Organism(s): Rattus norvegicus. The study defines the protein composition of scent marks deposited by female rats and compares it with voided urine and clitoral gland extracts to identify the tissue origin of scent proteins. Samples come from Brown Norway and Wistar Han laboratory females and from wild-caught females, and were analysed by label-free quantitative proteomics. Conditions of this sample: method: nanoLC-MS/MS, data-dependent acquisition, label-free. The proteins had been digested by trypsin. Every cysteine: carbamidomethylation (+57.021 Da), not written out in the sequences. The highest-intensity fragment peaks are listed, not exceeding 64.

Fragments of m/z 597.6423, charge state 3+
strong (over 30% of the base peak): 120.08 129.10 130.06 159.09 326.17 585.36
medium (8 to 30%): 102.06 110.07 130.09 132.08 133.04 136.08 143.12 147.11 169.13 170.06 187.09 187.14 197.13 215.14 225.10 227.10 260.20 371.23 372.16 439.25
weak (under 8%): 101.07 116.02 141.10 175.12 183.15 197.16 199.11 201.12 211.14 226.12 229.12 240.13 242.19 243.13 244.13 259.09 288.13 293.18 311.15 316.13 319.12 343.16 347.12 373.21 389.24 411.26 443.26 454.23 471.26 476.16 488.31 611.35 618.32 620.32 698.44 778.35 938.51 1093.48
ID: KDNLFCWEIPVEIK [99%]
Elemental formula: C83H127N19O23S
Monoisotopic mass: 1789.9073 Da
Precursor error: -1.2 ppm
Explained intensity: 56%
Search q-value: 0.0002
Source protein: NPC intracellular cholesterol transporter 2 (Npc2, F7FJQ3)
Residues: 167-180
Measured neutral mass: 1789.905 Da
Annotation: 102.06 imm. E; 120.08 imm. F; 129.10 y1-H2O; 130.09 y1-NH3; 133.04 imm. C(cam); 147.11 y1; 159.09 imm. W; 226.12 b2-H2O; 227.10 b2-NH3; 242.19 y2-H2O; 244.13 b2; 260.20 y2; 293.18 y5++; 326.17 internal PVE; 343.16 internal DNL; 371.23 y3-H2O; 389.24 y3; 439.25 internal EIPV; 443.26 a4; 454.23 b4-NH3; 471.26 b4; 476.16 internal CWE; 488.31 y4; 585.36 y5; 618.32 b5; 698.44 y6; 778.35 b6; 1093.48 b8